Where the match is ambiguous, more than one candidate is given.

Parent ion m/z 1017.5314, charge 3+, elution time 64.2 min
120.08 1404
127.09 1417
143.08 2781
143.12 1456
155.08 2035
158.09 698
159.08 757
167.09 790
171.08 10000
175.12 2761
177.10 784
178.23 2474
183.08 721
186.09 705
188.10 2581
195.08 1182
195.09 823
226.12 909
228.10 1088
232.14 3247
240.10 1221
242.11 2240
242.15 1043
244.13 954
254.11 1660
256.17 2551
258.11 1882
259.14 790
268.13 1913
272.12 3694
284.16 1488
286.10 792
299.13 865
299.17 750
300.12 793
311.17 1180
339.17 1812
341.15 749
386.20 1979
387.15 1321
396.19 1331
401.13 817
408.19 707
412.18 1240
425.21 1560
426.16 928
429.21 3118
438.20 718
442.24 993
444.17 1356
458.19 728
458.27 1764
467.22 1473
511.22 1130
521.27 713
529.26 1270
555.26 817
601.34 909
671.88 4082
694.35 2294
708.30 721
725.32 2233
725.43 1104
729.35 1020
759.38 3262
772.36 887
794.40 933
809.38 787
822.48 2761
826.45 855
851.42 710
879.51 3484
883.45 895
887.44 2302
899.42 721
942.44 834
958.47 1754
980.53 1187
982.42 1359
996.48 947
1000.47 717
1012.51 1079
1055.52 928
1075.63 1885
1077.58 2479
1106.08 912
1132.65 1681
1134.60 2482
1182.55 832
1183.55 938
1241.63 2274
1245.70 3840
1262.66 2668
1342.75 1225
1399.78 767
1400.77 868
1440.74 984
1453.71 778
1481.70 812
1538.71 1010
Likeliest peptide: GLP[+15.9949]GSVGQQGRP[+15.9949]GATGQAGPP[+15.9949]GPVGPPGLP[+15.9949]GLR (confidence 0.40); alternatively anything else (confidence 0.60)
Neutral mass: 3049.572 Da
Marked peaks: 671.88 y14^2+; 1245.70 y13; 879.51 y9; 175.12 y1; 822.48 y8; 1262.66 y27^2+; 256.17 a3; 1077.58 y23^2+; 694.35 b8-18; 242.11 int(P[+15.9949]GA); 268.13 int(GPP[+15.9949]); 1075.63 y11; 258.11 int(P[+15.9949]GS); 339.17 int(AGPP[+15.9949]); 458.27 y4; 1132.65 y12; 284.16 b3; 143.12 a2; 1342.75 y14; 240.10 int(P[+15.9949]GS-18); 311.17 int(GPVG); 725.43 y7; 1440.74 y31^2+; 244.13 int(GSV); 1106.08 y24^2+; 226.12 int(AGP); 1400.77 y15 M+1; 1399.78 y15; 521.27 int(PP[+15.9949]GPVG); 158.09 y1-17

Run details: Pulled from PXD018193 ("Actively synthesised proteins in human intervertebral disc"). Sampled organism(s): Homo sapiens. Sample conditions: material: nucleus pulposus; clinical group: adolescent idiopathic scoliosis (young, non-degenerated); treatment: ex vivo explant culture with heavy arginine and lysine in hypoxia (1% oxygen); time: 7 days; medium: arginine- and lysine-free alpha-MEM with 10% dialysed FBS, Arg6 and Lys4. Proteins were subjected to digestion with trypsin. These are HCD spectra acquired on Orbitrap Fusion Lumos.